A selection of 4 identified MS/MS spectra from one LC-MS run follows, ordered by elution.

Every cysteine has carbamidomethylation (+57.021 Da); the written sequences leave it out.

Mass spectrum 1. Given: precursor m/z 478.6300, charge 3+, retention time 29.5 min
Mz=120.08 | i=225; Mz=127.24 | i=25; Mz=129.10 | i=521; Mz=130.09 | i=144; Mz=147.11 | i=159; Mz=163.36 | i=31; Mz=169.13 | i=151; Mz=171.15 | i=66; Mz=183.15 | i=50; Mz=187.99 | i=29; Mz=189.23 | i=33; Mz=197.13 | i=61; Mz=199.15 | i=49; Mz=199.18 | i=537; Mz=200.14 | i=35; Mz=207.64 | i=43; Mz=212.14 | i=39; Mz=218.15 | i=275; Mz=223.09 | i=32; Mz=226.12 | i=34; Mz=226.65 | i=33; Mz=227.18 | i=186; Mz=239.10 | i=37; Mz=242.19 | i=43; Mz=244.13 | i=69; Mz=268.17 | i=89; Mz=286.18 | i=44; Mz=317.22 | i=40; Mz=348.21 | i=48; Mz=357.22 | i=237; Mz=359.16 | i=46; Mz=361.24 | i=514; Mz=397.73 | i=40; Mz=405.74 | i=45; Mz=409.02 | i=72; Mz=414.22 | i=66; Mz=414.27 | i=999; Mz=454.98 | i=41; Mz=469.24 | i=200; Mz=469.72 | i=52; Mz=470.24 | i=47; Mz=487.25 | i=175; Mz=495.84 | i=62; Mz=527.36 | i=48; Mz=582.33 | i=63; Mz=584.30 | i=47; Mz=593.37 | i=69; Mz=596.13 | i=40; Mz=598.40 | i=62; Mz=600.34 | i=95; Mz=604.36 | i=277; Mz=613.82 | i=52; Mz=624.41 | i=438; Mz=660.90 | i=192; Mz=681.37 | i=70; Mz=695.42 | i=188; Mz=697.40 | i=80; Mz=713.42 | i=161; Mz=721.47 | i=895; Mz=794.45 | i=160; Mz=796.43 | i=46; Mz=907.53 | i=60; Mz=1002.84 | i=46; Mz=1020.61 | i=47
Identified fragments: 147.11 -> y1+; 218.15 -> y2+; 317.22 -> y3+; 414.27 -> y4+; 207.64 -> y4++; 527.36 -> y5+; 624.41 -> y6+; 721.47 -> y7+; 361.24 -> y7++; 604.36 -> y11++; 660.90 -> y12++; 227.18 -> b2+; 598.40 -> b5+; 713.42 -> b6+; 357.22 -> b6++; 405.74 -> b7++; 907.53 -> b8+; 1020.61 -> b9+; 129.10 -> y1-H2O+; 130.09 -> y1-NH3+; 200.14 -> y2-H2O+; 169.13 -> b3-H2O++; 695.42 -> b6-H2O+; 348.21 -> b6-H2O++; 199.18 -> a2+; 197.13 -> int PV; 242.19 -> int LK; 244.13 -> int KD; 268.17 -> int PVA; 359.16 -> int DKD; 487.25 -> int KDKD
Sequence: ILKDKDPPIPVAK
ID confidence: 0.90
Molecular formula: C67H116N16O18 | Calculated monoisotopic mass: 1432.8654 Da | Precursor error: +2.0 ppm | Explained intensity: 77% | Species: Homo sapiens | Precursor neutral mass: 1432.868 Da | Order not shown by the fragments: K3-K5

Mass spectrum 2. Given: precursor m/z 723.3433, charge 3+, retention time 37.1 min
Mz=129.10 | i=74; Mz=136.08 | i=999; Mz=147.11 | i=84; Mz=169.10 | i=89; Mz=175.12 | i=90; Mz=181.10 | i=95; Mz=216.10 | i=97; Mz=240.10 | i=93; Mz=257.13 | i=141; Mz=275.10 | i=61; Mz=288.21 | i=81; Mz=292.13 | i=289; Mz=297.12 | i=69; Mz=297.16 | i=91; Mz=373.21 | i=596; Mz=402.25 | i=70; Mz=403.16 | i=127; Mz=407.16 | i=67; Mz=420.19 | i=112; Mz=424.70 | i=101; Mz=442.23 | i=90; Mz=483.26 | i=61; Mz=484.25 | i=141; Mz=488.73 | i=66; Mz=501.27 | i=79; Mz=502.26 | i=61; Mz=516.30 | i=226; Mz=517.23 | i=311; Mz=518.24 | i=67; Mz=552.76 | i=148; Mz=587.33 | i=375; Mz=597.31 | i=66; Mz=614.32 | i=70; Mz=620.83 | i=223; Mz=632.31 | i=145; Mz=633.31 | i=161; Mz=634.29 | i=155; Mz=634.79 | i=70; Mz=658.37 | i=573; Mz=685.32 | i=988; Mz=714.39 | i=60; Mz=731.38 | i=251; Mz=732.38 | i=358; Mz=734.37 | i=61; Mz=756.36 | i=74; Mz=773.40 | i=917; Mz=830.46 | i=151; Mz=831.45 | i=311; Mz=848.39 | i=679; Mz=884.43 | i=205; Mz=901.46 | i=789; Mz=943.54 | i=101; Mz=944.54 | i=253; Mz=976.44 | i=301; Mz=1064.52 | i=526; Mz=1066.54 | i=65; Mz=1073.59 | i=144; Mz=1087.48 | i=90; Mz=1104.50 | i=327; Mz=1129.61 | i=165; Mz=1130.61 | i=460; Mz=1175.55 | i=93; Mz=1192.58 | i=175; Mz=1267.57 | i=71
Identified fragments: 175.12 -> y1+; 288.21 -> y2+; 402.25 -> y3+; 516.30 -> y4+; 587.33 -> y5+; 658.37 -> y6+; 773.40 -> y7+; 901.46 -> y8+; 1064.52 -> y9+; 1192.58 -> y10+; 517.23 -> b5+; 685.32 -> b7+; 848.39 -> b8+; 424.70 -> b8++; 976.44 -> b9+; 488.73 -> b9++; 1104.50 -> b10+; 552.76 -> b10++; 1267.57 -> b11+; 634.29 -> b11++; 756.36 -> y7-NH3+; 884.43 -> y8-NH3+; 442.23 -> y8-H2O++; 1175.55 -> y10-NH3+; 169.10 -> b2-NH3+; 297.16 -> b3-H2O+; 1087.48 -> b10-NH3+; 257.13 -> int QQ; 292.13 -> int YQ; 407.16 -> int YQD; 420.19 -> int YQQ; 136.08 -> Y immonium
Sequence: KGESDPAYQQYQDAANNLR
ID confidence: 0.99
Molecular formula: C91H138N28O34 | Calculated monoisotopic mass: 2166.9930 Da | Precursor error: +6.9 ppm | Explained intensity: 66% | Species: Homo sapiens | Precursor neutral mass: 2167.008 Da | Order not shown by the fragments: K1-D5, P6-A7

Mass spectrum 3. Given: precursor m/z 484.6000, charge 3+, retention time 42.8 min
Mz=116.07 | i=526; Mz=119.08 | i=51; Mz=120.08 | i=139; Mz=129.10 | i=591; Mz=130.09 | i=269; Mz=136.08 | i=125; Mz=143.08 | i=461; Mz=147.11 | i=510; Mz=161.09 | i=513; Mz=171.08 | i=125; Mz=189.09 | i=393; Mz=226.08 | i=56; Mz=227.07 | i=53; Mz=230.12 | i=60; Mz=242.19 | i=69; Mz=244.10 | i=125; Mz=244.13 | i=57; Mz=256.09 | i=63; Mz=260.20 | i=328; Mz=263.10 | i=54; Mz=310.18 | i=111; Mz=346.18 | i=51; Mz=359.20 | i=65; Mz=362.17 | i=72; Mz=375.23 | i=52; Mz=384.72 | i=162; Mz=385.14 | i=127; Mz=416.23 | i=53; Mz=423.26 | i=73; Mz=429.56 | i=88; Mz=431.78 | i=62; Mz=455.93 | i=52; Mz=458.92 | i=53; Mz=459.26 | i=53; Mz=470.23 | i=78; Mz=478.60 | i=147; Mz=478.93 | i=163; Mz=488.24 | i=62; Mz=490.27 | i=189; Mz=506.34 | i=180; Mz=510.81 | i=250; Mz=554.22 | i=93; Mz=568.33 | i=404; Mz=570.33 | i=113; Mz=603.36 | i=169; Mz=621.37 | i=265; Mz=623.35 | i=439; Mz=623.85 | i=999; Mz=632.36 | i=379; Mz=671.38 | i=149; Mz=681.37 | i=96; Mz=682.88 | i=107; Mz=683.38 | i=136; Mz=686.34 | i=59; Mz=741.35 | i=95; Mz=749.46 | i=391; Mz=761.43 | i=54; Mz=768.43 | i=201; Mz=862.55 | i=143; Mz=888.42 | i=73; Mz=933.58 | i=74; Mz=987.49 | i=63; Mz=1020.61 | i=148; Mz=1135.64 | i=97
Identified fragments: 147.11 -> y1+; 260.20 -> y2+; 506.34 -> y4+; 621.37 -> y5+; 749.46 -> y6+; 375.23 -> y6++; 862.55 -> y7+; 431.78 -> y7++; 933.58 -> y8+; 1020.61 -> y9+; 510.81 -> y9++; 1135.64 -> y10+; 568.33 -> y10++; 632.36 -> y11++; 682.88 -> y12++; 189.09 -> b2+; 129.10 -> y1-H2O+; 130.09 -> y1-NH3+; 242.19 -> y2-H2O+; 603.36 -> y5-H2O+; 423.26 -> y7-NH3++; 623.35 -> y11-H2O++; 623.85 -> y11-NH3++; 171.08 -> b2-H2O+; 161.09 -> a2+; 478.60 -> precursor-H2O+++; 230.12 -> int TQ; 244.10 -> int QD; 244.13 -> int KD; 263.10 -> int DF; 362.17 -> int DFV; 490.27 -> int KDFV; 120.08 -> F immonium; 478.93 -> precursor-H2O+++ iso1; 683.38 -> y12++ iso1
Sequence: STQDSAIKDFVLK
ID confidence: 0.99
Molecular formula: C64H106N16O22 | Calculated monoisotopic mass: 1450.7668 Da | Precursor error: +7.8 ppm | Explained intensity: 71% | Species: Homo sapiens | Precursor neutral mass: 1450.778 Da | Order not shown by the fragments: F10-V11

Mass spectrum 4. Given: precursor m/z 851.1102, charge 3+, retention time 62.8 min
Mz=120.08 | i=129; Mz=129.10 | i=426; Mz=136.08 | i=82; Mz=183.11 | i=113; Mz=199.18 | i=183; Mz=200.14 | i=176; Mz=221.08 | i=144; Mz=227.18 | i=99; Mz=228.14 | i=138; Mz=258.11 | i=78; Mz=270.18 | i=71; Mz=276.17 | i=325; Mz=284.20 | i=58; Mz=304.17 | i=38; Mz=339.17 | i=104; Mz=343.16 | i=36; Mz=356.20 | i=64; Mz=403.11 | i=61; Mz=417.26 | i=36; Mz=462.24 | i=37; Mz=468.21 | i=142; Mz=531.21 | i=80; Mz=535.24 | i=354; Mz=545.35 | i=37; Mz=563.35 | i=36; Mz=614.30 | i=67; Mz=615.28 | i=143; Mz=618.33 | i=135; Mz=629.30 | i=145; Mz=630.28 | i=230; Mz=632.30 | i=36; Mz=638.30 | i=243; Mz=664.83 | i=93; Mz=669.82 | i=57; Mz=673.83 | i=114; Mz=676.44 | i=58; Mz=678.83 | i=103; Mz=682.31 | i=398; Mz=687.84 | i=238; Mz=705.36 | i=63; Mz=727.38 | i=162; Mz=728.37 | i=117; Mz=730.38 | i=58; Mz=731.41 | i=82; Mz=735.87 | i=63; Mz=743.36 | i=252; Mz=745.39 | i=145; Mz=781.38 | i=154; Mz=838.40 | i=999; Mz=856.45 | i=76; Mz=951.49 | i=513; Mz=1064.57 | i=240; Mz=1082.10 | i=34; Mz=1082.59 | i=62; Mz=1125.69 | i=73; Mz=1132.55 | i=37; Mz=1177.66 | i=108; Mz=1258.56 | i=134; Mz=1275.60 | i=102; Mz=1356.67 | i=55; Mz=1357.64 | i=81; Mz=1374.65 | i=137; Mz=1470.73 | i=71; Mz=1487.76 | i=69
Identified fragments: 221.08 -> y2+; 535.24 -> y5+; 682.31 -> y6+; 781.38 -> y7+; 838.40 -> y8+; 951.49 -> y9+; 1064.57 -> y10+; 1177.66 -> y11+; 228.14 -> b2+; 356.20 -> b3+; 745.39 -> b6+; 1275.60 -> b11+; 638.30 -> b11++; 1374.65 -> b12+; 687.84 -> b12++; 1487.76 -> b13+; 339.17 -> b3-NH3+; 468.21 -> b4-NH3+; 614.30 -> b5-H2O+; 615.28 -> b5-NH3+; 727.38 -> b6-H2O+; 728.37 -> b6-NH3+; 1258.56 -> b11-NH3+; 629.30 -> b11-H2O++; 1357.64 -> b12-NH3+; 678.83 -> b12-H2O++; 1470.73 -> b13-NH3+; 200.14 -> a2+; 199.18 -> int II-CO; 227.18 -> int II; 258.11 -> int QE; 270.18 -> int IGV; 276.17 -> int FK; 284.20 -> int IIG; 304.17 -> int GVF; 403.11 -> int DGDD; 417.26 -> int IGVF; 462.24 -> int FKGE; 120.08 -> F immonium
Sequence: QVQEFLKDGDDVIIIGVFKGESD
ID confidence: 0.99
Molecular formula: C114H179N27O39 | Calculated monoisotopic mass: 2550.2853 Da | Precursor error: +9.2 ppm | Explained intensity: 73% | Species: Homo sapiens | Precursor neutral mass: 2550.309 Da | Order not shown by the fragments: Q1-V2, E4-L6, K7-D11, K19-E21, S22-D23

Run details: The sample derives from Homo sapiens. Fragmented by HCD.